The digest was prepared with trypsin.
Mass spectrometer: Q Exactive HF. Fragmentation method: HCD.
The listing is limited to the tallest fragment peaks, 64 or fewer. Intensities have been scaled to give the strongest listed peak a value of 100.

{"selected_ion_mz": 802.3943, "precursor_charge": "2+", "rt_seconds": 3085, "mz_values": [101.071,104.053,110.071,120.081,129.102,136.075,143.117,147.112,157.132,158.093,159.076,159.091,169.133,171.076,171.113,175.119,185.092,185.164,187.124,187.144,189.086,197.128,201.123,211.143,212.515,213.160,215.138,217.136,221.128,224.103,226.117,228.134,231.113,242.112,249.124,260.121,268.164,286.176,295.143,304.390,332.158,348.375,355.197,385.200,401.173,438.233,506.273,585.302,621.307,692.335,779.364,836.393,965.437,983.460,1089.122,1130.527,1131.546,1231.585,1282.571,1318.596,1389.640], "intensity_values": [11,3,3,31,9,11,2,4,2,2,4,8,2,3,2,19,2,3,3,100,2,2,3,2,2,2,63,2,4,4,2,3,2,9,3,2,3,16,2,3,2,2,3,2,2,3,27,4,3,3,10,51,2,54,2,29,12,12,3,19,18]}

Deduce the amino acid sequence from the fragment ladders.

Precursor m/z 802.3943 at 2+ works out to 1602.774 Da neutral mass.

y series read C-terminus first; origin at water plus a proton (19.018):
y1 175.119: +156.101 = R
y 506.273: +331.154 = an open gap
y 621.307: +115.034 = D
y 692.335: +71.028 = A
y 779.364: +87.029 = S
y 836.393: +57.029 = G
y 983.460: +147.067 = F
y 1130.527: +147.067 = F
y 1231.585: +101.058 = T
y 1389.640: +158.055 = a gap (could be A + S, or G + T, in either order)
Intact peptide (MH+) less the final y ion: 214.14 = a gap (could be L/I + T, in either order)

b ions read from the N-terminal end; the starting point is a proton (1.007):
b2 215.138: +214.131 = a gap (could be L/I + T, in either order)
b3 286.176: +71.038 = A

b 286.176 plus y 1231.585 differs from the neutral mass plus two protons by 87.03 = S

These singly charged ions give only part of the sequence: <gap 214.131>ASTFFGSAD<gap 331.154>R.

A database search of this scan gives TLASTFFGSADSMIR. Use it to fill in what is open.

214.131: TL, 214.132 by calculation
331.154: SMI, 331.157 by calculation
Total: 1602.771 Da calculated, 1602.774 Da from the precursor.

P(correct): 99%
Fragment matches: y1 (175.119), y4 (506.273), y5 (621.307), y6 (692.335), y7 (779.364), y8 (836.393), y9 (983.460), y10 (1130.527), y11 (1231.585), y12 (1318.596), y13 (1389.640), b2 (215.138), b3 (286.176), y1-NH3 (158.093), y9-H2O (965.437), b2-H2O (197.128), b3-H2O (268.164), b4-H2O (355.197), a2 (187.144), int. AS (159.076), int. ST-H2O (171.076), int. ST (189.086), int. TF-CO (221.128), int. TF-H2O (231.113), int. AST-H2O (242.112), int. TF (249.124), int. AST (260.121), int. FF (295.143), immonium M (104.053), immonium F (120.081)